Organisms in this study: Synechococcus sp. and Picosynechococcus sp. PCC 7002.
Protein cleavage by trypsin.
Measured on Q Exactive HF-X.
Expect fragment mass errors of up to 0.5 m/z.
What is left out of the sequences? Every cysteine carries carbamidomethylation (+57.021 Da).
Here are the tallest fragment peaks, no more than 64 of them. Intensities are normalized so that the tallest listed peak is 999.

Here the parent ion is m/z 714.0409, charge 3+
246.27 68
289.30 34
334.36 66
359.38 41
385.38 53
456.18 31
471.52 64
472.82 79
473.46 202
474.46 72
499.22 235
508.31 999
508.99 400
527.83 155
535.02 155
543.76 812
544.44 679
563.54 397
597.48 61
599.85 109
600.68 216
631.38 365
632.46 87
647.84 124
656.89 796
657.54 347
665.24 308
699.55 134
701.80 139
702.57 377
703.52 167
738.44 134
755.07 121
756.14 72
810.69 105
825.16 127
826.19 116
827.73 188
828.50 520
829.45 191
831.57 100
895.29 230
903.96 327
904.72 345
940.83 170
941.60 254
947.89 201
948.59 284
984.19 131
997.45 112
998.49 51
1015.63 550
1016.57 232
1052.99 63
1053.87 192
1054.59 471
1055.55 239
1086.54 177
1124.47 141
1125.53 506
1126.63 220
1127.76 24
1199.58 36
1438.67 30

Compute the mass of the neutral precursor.
From (m/z − 1.00728) × 3 we get 2139.101 Da.

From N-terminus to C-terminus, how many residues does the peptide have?
Its length is 20 residues.

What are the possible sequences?
  YGLPAYYIIAPSEASANLAR (99%)

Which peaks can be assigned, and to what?
y10++ 508.31 | y11++ 543.76 | y13++ 656.89 | y5 544.44 | y10 1015.63 | b7 828.50 | b10 1125.53 | b9 1054.59 | b10++ 563.54 | y7 702.57 | y6 631.38 | y17++ 903.96 | b6 665.24 | b8 941.60 | b9 13C 1055.55 | y10 13C 1016.57 | y17-H2O++ 895.29 | b10 13C 1126.63 | y12++ 600.68 | y4 473.46 | b18++ 947.89 | b7 13C 829.45 | y11 1086.54 | y7 13C 703.52 | y11-H2O++ 535.02 | y14++ 738.44 | y8 831.57 | y6 13C 632.46 | y4 13C 474.46 | y2 246.27 | b3 334.36 | b8++ 471.52 | y3 359.38 | y12 1199.58 | b13 1438.67

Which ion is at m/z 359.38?
What appears at m/z 359.38 is y3, namely the last 3 residues (LAR), charge 1+.

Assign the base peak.
m/z 508.31 is assigned as y10++, that is, the last 10 residues (PSEASANLAR), charge 2+.

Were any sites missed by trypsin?
It has none.

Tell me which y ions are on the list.
y2, y3, y4, y5, y6, y7, y8, y10, y11, y12, y13, y14 and y17.